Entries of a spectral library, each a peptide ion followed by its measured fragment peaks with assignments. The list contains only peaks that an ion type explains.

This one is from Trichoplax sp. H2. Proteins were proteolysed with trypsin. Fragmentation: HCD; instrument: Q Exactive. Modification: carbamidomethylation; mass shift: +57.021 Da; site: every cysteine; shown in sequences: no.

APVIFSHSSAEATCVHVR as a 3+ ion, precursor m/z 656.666
> 141.10 83 "a2"
> 169.10 100 "b2"
> 169.13 61 "internal-PV-CO"
> 175.12 48 "y1"
> 197.13 46 "internal-PV"
> 206.13 10 "y3²⁺"
> 225.10 24 "internal-SH"
> 268.17 71 "b3"
> 274.19 22 "y2"
> 310.21 23 "internal-PVI"
> 335.68 12 "y5²⁺"
> 353.25 23 "a4"
> 381.25 23 "b4"
> 386.20 18 "y6²⁺"
> 411.25 52 "y3"
> 421.72 15 "y7²⁺"
> 459.20 10 "internal-FSHS"
> 510.31 32 "y4"
> 563.78 23 "b11²⁺"
> 567.61 17 "y15³⁺"
> 632.98 29 "y17³⁺"
> 668.32 12 "y12-H2O²⁺"
> 670.35 55 "y5"
> 677.32 33 "y12²⁺"
> 720.83 16 "y13²⁺"
> 771.39 75 "y6"
> 785.37 17 "y14-H2O²⁺"
> 794.37 68 "y14²⁺"
> 841.91 14 "y15-H2O²⁺"
> 842.42 68 "y7"
> 850.91 71 "y15²⁺"
> 891.44 13 "y16-H2O²⁺"
> 900.45 58 "y16²⁺"
> 971.47 29 "y8"
> 1042.51 24 "y9"
> 1126.56 12 "b11"
> 1129.54 27 "y10"
> 1216.57 36 "y11"
Assignment confidence: 99%

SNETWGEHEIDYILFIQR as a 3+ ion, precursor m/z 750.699
> 159.09 19 "immonium W"
> 174.09 6 "a2"
> 175.12 26 "y1"
> 185.05 22 "b2-NH3"
> 201.12 11 "internal-ID-CO"
> 202.08 45 "b2"
> 229.12 4 "internal-ID"
> 233.16 12 "internal-LF-CO"
> 242.15 7 "internal-IQ"
> 244.09 6 "internal-NE"
> 261.16 6 "internal-LF"
> 267.11 6 "internal-EH"
> 286.15 9 "y2-NH3"
> 303.18 17 "y2"
> 314.10 14 "b3-NH3"
> 324.13 3 "internal-GEH"
> 331.12 10 "b3"
> 399.23 3 "y3-NH3"
> 414.16 3 "b4-H2O"
> 415.14 7 "b4-NH3"
> 416.26 32 "y3"
> 432.17 3 "b4"
> 453.17 8 "internal-GEHE"
> 495.22 4 "internal-HEID"
> 563.33 84 "y4"
> 600.23 3 "b5-H2O"
> 676.41 100 "y5"
> 722.29 3 "b12-H2O²⁺"
> 723.89 9 "y11²⁺"
> 789.49 19 "y6"
> 816.92 7 "y13²⁺"
> 909.96 6 "y14²⁺"
> 960.48 17 "y15²⁺"
> 1015.99 3 "y16-H2O²⁺"
> 1016.50 9 "y16-NH3²⁺"
> 1025.00 9 "y16²⁺"
> 1025.51 12 "y16²⁺ 13C"
> 1067.58 23 "y8"
> 1180.67 13 "y9"
> 1281.48 3 "b11-NH3"
> 1298.51 11 "b11"
> 1309.70 8 "y10"
> 1444.55 3 "b12-NH3"
> 1461.57 15 "b12"
Assignment confidence: 99%

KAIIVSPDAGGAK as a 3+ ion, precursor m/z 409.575
> 60.05 41 "immonium S"
> 70.07 45 "immonium P"
> 72.08 97 "immonium V"
> 74.06 2 "y1²⁺"
> 84.08 49 "immonium K-NH3"
> 86.10 100 "immonium L/I"
> 88.04 5 "immonium D"
> 129.10 30 "y1-H2O"
> 130.09 7 "y1-NH3"
> 147.11 20 "y1"
> 157.10 3 "internal-SP-CO"
> 157.13 5 "internal-AI-CO"
> 159.11 21 "internal-VS-CO"
> 183.11 2 "b2-NH3"
> 185.09 2 "internal-SP"
> 185.13 2 "internal-AI"
> 187.11 3 "internal-VS"
> 199.18 6 "internal-II-CO"
> 200.14 7 "b2"
> 213.09 6 "internal-PD"
> 218.15 2 "y2"
> 227.17 2 "internal-II"
> 295.21 3 "b3-H2O"
> 308.16 17 "y7²⁺"
> 313.22 8 "b3"
> 332.19 5 "y4"
> 341.15 2 "internal-PDAG"
> 351.67 2 "y8²⁺"
> 403.23 13 "y5"
> 426.31 12 "b4"
> 518.25 8 "y6"
> 525.37 7 "b5"
> 615.31 8 "y7"
Assignment confidence: 99%

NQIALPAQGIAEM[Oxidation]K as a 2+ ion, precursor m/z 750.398
> 129.10 16 "y1-H2O"
> 130.09 3 "y1-NH3"
> 147.11 6 "y1"
> 157.13 5 "internal-IA-CO"
> 185.13 7 "internal-IA"
> 215.12 5 "a2"
> 225.10 4 "b2-H2O"
> 226.08 28 "b2-NH3"
> 243.11 100 "b2"
> 294.15 5 "y2"
> 297.15 4 "internal-PAQ"
> 299.17 4 "internal-QGI"
> 338.18 5 "b3-H2O"
> 339.17 17 "b3-NH3"
> 356.19 64 "b3"
> 410.20 13 "b4-NH3"
> 427.23 42 "b4"
> 480.75 5 "y9²⁺"
> 494.22 12 "y4"
> 540.31 12 "b5"
> 664.33 5 "y6"
> 792.39 4 "y7"
> 896.48 44 "y9-CH4SO"
> 960.48 63 "y9"
> 1009.57 6 "y10-CH4SO"
> 1073.56 19 "y10"
> 1144.61 22 "y11"
> 1257.67 7 "y12"
Assignment confidence: 99%